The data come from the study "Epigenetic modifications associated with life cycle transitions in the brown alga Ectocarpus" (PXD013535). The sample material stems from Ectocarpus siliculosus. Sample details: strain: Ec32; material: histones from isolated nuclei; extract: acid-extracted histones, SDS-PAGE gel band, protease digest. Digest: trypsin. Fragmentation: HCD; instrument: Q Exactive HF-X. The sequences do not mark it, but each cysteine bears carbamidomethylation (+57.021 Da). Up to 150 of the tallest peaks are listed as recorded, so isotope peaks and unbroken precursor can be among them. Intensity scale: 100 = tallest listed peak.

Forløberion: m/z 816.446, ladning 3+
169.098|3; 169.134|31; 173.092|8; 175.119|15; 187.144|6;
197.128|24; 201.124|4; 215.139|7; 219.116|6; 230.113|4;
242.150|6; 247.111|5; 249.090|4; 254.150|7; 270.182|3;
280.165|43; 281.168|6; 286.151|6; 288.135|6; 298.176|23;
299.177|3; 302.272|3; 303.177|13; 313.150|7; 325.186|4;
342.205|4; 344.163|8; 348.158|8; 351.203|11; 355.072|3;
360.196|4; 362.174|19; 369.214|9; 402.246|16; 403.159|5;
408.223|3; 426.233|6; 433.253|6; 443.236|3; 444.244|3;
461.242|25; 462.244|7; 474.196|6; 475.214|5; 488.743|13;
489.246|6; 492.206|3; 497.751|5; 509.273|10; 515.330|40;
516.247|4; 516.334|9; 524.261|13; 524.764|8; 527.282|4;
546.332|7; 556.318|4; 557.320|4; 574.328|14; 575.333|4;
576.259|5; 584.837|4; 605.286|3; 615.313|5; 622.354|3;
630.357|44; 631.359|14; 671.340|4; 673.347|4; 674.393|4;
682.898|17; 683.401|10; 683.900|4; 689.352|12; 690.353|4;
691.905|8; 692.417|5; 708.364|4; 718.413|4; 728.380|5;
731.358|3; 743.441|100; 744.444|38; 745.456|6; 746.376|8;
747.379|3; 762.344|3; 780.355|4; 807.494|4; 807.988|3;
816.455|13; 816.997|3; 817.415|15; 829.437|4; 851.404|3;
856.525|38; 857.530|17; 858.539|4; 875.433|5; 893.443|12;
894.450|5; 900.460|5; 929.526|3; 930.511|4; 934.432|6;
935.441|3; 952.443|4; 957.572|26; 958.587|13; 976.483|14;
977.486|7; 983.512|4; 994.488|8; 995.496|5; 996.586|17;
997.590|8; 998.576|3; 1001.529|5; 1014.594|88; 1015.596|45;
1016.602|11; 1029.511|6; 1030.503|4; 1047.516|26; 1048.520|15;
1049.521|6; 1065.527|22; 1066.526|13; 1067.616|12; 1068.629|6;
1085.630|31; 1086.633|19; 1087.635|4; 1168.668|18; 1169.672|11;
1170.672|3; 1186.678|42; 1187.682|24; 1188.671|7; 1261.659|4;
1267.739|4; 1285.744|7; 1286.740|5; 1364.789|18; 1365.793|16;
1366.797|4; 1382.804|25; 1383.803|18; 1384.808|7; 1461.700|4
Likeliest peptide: LTM(+15.99)VLDGFTAPVTAGTIIDLVQR (confident)
PTMs: oxidation on M3; Explained intensity: 76%; Bonds covered: 21 of 22; From protein: peptidylprolyl isomerase (CYN, D8LET7); Residues: 280-302
Marked peaks: 175.12 y1 | 303.18 y2 | 402.25 y3 | 515.33 y4 | 630.36 y5 | 743.44 y6 | 856.53 y7 | 957.57 y8 | 1014.59 y9 | 1085.63 y10 | 1186.68 y11 | 1285.74 y12 | 1382.80 y13 | 691.91 y13 2+ | 215.14 b2 | 362.17 b3 | 461.24 b4 | 574.33 b5 | 689.35 b6 | 746.38 b7 | 893.44 b8 | 994.49 b9 | 1065.53 b10 | 1261.66 b12 | 286.15 y2-NH3 | 996.59 y9-H2O | 1067.62 y10-H2O | 1168.67 y11-H2O | 584.84 y11-H2O 2+ | 1267.74 y12-H2O | 1364.79 y13-H2O | 682.90 y13-H2O 2+ | 718.41 y14-H2O 2+ | 197.13 b2-H2O | 298.18 b3-CH4SO | 344.16 b3-H2O | 443.24 b4-H2O | 556.32 b5-H2O | 671.34 b6-H2O | 875.43 b8-H2O | 976.48 b9-H2O | 1001.53 b10-CH4SO | 1047.52 b10-H2O | 187.14 a2 | 546.33 a5 | 169.10 internal-AP | 173.09 internal-TA | 201.12 internal-VT | 219.12 internal-M(+15.99)V-CO | 230.11 internal-TAG | 247.11 internal-M(+15.99)V | 249.09 internal-TM(+15.99) | 342.21 internal-IID | 348.16 internal-TM(+15.99)V | 360.20 internal-M(+15.99)VL | 369.21 internal-TAPV | 426.23 internal-PVTAG | 527.28 internal-PVTAGT | 299.18 b3-CH4SO 13C | 462.24 b4 13C | 516.33 y4 13C | 575.33 b5 13C | 631.36 y5 13C | 683.40 y13-H2O 2+ 13C | 683.90 y13-H2O 2+ 13C2 | 690.35 b6 13C | 744.44 y6 13C | 747.38 b7 13C | 857.53 y7 13C | 858.54 y7 13C2 | 894.45 b8 13C | 977.49 b9-H2O 13C | 995.50 b9 13C | 997.59 y9-H2O 13C | 1015.60 y9 13C | 1016.60 y9 13C2 | 1048.52 b10-H2O 13C | 1049.52 b10-H2O 13C2 | 1066.53 b10 13C | 1068.63 y10-H2O 13C | 1086.63 y10 13C | 1087.64 y10 13C2 | 1169.67 y11-H2O 13C | 1170.67 y11-H2O 13C2 | 1187.68 y11 13C | 1286.74 y12 13C | 1365.79 y13-H2O 13C | 1366.80 y13-H2O 13C2 | 1383.80 y13 13C | 1384.81 y13 13C2